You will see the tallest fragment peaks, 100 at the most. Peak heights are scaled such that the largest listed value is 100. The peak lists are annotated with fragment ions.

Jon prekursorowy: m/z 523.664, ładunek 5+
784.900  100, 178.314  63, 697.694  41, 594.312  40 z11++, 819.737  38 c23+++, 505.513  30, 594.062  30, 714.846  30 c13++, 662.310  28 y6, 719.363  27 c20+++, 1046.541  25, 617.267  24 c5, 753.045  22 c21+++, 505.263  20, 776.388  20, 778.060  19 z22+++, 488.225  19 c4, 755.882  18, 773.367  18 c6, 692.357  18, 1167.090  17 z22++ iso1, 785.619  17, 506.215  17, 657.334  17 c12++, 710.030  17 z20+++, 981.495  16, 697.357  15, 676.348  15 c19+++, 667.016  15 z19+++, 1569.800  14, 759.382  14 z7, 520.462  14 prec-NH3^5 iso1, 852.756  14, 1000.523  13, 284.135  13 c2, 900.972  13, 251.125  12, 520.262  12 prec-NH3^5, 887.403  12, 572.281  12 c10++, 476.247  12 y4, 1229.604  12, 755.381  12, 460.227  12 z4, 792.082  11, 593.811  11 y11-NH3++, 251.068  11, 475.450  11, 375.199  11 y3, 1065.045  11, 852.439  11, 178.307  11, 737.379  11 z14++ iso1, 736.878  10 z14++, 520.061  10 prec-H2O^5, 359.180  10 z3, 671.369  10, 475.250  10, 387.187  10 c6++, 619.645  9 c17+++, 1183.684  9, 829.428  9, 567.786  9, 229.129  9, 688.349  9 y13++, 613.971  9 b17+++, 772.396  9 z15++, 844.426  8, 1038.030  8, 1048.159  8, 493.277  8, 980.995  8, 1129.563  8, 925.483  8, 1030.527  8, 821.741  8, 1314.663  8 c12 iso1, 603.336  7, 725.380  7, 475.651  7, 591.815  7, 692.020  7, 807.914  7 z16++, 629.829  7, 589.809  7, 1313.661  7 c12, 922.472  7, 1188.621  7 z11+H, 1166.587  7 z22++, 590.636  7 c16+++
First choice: HEGFERDLAALGDKVNSLGETAER
How sure: 99%
Elemental formula: C110H176N34O40
Calculated monoisotopic mass: 2613.2783 Da
Intensity explained: 43%
Cleavages seen: 17 of 23
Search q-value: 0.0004
Protein: Spectrin alpha chain, non-erythrocytic 1 (SPTAN1, Q13813)
Protein positions: 1275-1298
Protein's organism: Homo sapiens
Measured neutral mass: 2613.284 Da
Order taken from the database: H1-E2, G3-F4, D7-L8, K14-N16, A22-E23

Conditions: Derived from Homo sapiens. Recorded for this sample: material: frontal cortex; clinical group: Alzheimer disease; extract: sarkosyl-insoluble Tau fraction. Enzyme: trypsin. Instrument = Orbitrap Fusion Lumos; fragmentation = EThcD.